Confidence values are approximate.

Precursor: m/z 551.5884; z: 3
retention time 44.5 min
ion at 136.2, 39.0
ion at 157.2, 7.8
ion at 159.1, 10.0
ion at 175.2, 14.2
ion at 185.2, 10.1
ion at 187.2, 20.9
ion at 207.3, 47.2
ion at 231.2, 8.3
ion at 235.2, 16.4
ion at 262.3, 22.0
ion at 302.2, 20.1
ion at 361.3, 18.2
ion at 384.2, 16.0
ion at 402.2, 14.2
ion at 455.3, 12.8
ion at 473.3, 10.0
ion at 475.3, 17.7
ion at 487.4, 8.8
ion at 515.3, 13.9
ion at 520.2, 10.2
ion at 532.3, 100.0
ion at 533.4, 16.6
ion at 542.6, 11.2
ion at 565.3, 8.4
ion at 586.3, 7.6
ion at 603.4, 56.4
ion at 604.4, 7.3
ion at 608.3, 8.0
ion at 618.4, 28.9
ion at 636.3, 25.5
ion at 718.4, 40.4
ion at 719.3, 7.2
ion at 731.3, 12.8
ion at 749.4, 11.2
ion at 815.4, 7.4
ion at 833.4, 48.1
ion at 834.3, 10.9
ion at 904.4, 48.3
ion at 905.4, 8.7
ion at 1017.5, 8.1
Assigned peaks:
y1: 175.2
y2: 262.3
y3: 361.3
y4: 475.3
y5: 532.3
y6: 603.4
y6²⁺: 302.2
y7: 718.4
y8: 833.4
y9: 904.4
y10: 1017.5
b2: 235.2
b6: 565.3
b7: 636.3
b8: 749.4
y1-H2O: 157.2
y5-NH3: 515.3
y6-NH3: 586.3
y8-H2O: 815.4
b7-H2O: 618.4
a2: 207.3
a7: 608.3
imm(Y): 136.2
y5+i: 533.4
y6+i: 604.4
y7+i: 719.3
y8+i: 834.3
y9+i: 905.4
Sequences that fit:
* AYSGEGAIADDAGNVSR: 99%
Modified residues: none; Theoretical neutral mass: 1651.7438 Da; Error: -0.3 ppm; Intensity explained: 82%; Backbone bonds with an ion: 12 of 16; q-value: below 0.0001; Order not fixed by the main ion series: A1-Y2, S3-G6

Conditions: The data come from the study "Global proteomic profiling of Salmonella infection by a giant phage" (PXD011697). Species of origin: Salmonella phage SPN3US. Recorded for this sample: material: cells; medium: M9CA medium with glucose. The protease used was trypsin. MS instrument: Orbitrap Fusion Lumos. Expect fragment mass errors of up to 0.5 m/z.